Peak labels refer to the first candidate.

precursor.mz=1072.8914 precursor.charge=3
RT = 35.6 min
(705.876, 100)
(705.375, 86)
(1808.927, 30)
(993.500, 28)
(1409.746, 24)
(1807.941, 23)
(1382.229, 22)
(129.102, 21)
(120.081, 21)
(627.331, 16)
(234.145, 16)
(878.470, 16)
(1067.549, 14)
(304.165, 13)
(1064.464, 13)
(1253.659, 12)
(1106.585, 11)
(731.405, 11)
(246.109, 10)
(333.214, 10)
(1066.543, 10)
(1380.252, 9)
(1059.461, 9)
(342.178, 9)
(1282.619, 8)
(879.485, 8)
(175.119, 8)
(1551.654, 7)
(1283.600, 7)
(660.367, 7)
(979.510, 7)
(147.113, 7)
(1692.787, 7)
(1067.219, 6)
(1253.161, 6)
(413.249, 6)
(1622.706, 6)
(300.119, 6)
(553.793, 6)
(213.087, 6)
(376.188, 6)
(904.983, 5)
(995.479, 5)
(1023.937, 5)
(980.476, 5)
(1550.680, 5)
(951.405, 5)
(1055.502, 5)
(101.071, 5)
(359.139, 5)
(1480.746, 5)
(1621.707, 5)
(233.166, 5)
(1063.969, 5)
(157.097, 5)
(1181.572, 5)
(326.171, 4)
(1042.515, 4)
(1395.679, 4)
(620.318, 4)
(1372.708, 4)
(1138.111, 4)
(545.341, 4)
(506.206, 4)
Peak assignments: [(101.071, "immonium Q"), (175.119, "y1"), (342.178, "b3"), (1067.219, "precursor-NH3+++"), (1067.549, "precursor-NH3+++ iso1"), (1138.111, "y20++"), (1253.161, "y22++"), (1253.659, "b12-H2O"), (1372.708, "b13"), (1409.746, "b26++")]
Possible peptides: {"VNQIGSLTETLDTVELAKDN(deam)KYSAIISHR": "uncertain", "FGLFPNVTHVQGLVARHFSRTGEGWFEK": "outside chance"}
More than one sequence is compatible with the scan.
Measured neutral mass: 3215.652 Da

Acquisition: The origin of the sample is Akkermansia muciniphila ATCC BAA-835. Recorded for this sample: strain: MucT (ATCC BAA-835); material: cells; medium: basal medium; treatment: vehicle control; time: 21 h. Digest: trypsin. How were the spectra acquired? On Orbitrap Exploris 480, using HCD.